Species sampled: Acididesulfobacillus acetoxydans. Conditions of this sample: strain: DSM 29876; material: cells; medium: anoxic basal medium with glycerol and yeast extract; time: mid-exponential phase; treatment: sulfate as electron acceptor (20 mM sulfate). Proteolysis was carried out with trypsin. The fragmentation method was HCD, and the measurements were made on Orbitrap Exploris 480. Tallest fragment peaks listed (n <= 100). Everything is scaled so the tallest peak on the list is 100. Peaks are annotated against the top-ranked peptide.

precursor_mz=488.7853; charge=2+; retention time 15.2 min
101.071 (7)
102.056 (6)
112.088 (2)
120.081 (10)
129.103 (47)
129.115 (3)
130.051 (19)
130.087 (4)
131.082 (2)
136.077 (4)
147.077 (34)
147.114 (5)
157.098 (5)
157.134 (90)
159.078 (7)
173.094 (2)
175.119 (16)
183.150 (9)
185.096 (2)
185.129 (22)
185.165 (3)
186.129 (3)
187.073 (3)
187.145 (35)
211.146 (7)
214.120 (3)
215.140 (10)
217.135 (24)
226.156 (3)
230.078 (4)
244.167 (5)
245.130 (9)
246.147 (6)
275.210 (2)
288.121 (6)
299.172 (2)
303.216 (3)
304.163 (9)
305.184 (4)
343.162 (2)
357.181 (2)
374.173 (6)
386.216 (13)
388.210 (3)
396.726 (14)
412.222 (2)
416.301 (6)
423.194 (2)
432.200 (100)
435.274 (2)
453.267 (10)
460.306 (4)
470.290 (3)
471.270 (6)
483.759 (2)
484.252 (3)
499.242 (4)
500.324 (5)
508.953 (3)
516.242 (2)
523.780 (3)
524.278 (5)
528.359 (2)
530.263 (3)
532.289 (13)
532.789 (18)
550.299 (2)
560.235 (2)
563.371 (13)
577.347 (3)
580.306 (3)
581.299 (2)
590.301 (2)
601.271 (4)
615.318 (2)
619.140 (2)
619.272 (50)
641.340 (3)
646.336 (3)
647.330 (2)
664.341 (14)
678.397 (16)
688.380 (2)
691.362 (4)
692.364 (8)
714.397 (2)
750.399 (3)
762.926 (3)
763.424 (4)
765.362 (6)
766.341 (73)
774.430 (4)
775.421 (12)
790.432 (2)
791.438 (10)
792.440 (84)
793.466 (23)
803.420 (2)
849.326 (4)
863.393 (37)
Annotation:
ion	m/z
y1	147.114
y2	303.216
y3	416.301
y4	563.371
y5	678.397
y6	792.440
y6 2+	396.726
y7 2+	453.267
b2	185.129
b3	299.172
y1-H2O	129.103
y1-NH3	130.087
y6-H2O	774.430
y6-NH3	775.421
y6-NH3 2+	388.210
a2	157.134
int(IND)	343.162
int(DFIR)	532.289
imm R-NH3	112.088
imm F	120.081
imm R	129.115
Candidate sequences:
#1 AINDFIRK	99%
PTMs: none
Theoretical neutral mass: 975.5502 Da
Mass error: +6.0 ppm
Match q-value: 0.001
Protein: Uroporphyrinogen decarboxylase (DEACI_1567, A0A8S0WN06)
Position in protein: 247-254
Precursor neutral mass: 975.556 Da